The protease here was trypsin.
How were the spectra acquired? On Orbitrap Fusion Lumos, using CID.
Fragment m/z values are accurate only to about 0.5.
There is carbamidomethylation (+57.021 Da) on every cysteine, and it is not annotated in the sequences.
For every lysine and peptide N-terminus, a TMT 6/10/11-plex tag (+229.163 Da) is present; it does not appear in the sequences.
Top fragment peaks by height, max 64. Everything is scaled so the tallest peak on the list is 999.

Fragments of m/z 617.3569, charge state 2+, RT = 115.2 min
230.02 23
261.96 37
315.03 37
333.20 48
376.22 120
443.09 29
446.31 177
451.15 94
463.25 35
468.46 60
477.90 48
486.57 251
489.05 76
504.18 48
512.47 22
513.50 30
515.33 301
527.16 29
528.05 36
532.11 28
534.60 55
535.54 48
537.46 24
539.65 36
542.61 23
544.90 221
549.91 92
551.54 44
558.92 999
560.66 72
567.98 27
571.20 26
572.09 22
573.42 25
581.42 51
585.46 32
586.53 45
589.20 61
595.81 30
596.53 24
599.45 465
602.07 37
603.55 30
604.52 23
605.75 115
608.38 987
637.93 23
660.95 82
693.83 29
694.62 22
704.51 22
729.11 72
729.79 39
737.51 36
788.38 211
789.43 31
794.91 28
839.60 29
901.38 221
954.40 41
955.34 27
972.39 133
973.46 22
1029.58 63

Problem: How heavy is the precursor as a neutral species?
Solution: 1232.699 Da. Working: subtract the proton mass 1.00728 from the m/z, then multiply by 2.

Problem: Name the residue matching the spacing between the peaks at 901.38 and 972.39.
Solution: The difference is 71.01, which corresponds to alanine (A), residue mass 71.04.

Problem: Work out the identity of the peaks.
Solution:
  261.96 y3
  315.03 y4-H2O
  333.20 y4
  446.31 y5
  527.16 y6-H2O
  608.38 precursor-H2O++
  788.38 b6
  789.43 b6 13C
  901.38 b7
  954.40 b8-H2O
  955.34 b8-H2O 13C
  972.39 b8
  973.46 b8 13C
  1029.58 b9

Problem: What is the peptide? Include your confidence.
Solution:
1. GMLTGVIAGSV [0.99]